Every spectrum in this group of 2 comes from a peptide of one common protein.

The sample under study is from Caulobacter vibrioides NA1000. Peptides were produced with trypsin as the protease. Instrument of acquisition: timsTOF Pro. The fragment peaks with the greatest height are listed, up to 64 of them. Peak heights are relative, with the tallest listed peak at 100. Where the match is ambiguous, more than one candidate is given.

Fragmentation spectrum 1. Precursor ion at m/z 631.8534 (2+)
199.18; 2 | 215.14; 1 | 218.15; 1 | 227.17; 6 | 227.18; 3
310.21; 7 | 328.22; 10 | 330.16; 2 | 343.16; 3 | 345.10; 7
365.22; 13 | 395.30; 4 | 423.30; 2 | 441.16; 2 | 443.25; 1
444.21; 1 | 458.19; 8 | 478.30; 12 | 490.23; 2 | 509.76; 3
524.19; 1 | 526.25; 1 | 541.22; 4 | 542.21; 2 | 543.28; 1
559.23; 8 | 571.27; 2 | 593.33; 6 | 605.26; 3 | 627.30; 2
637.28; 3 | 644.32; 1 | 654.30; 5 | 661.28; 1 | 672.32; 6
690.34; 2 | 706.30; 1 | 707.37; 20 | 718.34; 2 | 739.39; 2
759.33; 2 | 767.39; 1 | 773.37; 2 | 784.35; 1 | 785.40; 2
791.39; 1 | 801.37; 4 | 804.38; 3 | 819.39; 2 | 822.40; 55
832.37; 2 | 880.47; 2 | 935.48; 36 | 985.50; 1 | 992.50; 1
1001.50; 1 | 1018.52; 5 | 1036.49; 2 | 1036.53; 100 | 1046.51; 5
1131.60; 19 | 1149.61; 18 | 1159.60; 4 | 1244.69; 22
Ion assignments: a2 (199.18); internal LT (215.14); y2 (218.15); b2 (227.17); b3-H2O (310.21); b3 (328.22); internal TLD (330.16); internal LDN (343.16); internal DND (345.10); y3 (365.22); b4-H2O (423.30); internal LTLD (443.25); internal TLDN (444.21); internal LDND (458.19); y4 (478.30); internal NDLF (490.23); y9-H2O(2+) (509.76); y5 (593.33); y6-NH3 (690.34); y6 (707.37); b7-H2O (767.39); b7 (785.40); y7 (822.40); b8-H2O (880.47); y8 (935.48); y9-H2O (1018.52); y9 (1036.53); y10-H2O (1131.60); y10 (1149.61)
Rank 1: ILTLDNDLFAK, 99%

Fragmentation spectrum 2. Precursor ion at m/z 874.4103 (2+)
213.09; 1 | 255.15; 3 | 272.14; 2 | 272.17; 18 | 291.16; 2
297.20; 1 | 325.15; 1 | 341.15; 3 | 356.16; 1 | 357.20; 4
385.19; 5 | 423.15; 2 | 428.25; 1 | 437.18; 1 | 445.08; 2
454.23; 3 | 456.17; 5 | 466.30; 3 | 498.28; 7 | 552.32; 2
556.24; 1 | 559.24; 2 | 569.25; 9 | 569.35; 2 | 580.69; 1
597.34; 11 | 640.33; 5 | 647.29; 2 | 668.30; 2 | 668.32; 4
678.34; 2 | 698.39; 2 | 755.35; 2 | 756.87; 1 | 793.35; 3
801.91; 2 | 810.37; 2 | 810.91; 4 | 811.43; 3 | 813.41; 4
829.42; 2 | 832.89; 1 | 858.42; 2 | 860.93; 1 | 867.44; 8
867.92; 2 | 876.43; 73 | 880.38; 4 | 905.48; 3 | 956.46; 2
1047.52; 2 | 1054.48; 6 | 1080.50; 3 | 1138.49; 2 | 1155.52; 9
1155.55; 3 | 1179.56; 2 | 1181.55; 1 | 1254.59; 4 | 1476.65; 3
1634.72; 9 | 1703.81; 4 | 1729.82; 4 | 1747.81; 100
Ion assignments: y2-NH3 (255.15); y2 (272.17); b5 (454.23); y5 (559.24); b6 (569.25); a7 (640.33); b7 (668.32); b8 (755.35); y7 (793.35); y8 (880.38); y10 (1080.50); y11 (1179.56); b15 (1476.65); y16 (1634.72); p (1747.81)
Rank 1: LPDGADVSLSFSGDDPR, 99%

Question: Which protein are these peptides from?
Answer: Beta sliding clamp (dnaN, B8GXP6).

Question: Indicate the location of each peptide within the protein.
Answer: LPDGADVSLSFSGDDPR (81-97), ILTLDNDLFAK (261-271).

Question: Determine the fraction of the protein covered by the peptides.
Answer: The protein has 372 residues and they cover 28 of them (8%).